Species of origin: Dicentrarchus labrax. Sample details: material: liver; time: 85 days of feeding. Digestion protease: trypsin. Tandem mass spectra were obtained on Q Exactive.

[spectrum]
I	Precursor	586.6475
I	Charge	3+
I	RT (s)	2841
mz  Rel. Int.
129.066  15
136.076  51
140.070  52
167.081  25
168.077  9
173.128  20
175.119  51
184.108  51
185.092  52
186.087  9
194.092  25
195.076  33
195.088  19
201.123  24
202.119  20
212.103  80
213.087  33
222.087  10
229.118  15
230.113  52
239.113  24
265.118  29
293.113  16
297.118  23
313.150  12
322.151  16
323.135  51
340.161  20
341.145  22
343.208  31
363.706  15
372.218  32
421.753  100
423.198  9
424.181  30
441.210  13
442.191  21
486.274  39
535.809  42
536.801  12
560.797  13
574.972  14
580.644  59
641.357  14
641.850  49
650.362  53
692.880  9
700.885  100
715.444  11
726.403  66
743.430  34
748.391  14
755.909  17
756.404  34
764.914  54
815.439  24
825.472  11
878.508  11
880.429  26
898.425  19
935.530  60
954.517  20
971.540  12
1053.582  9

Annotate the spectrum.
y7++ 421.753 | y12++ 700.885 | b2-H2O 212.103 | y6-NH3 726.403 | prec-H2O+++ 580.644 | y13++ 764.914 | y11++ 650.362 | b2 230.113 | y1 175.119 | y11-NH3++ 641.850 | y9++ 535.809 | y8++ 486.274 | y13-NH3++ 756.404 | y6 743.430 | b2-NH3 213.087 | y6++ 372.218 | y3 343.208 | y14++ 815.439 | int(TV) 201.123 | b3-NH3 341.145 | b4-NH3 442.191 | y8-NH3 954.517 | int(TV-CO) 173.128 | a2 202.119 | b3-H2O 340.161 | b8-H2O 898.425 | y13-H2O++ 755.909 | y6-NH3++ 363.706 | int(VE) 229.118 | y11-H2O++ 641.357 | b4-H2O 441.210 | y8 971.540 | y7-NH3 825.472 | y9-NH3 1053.582

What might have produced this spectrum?
QTQTQTVEVPFRPAR
Estimated probability: 0.99
Lower-ranked matches: -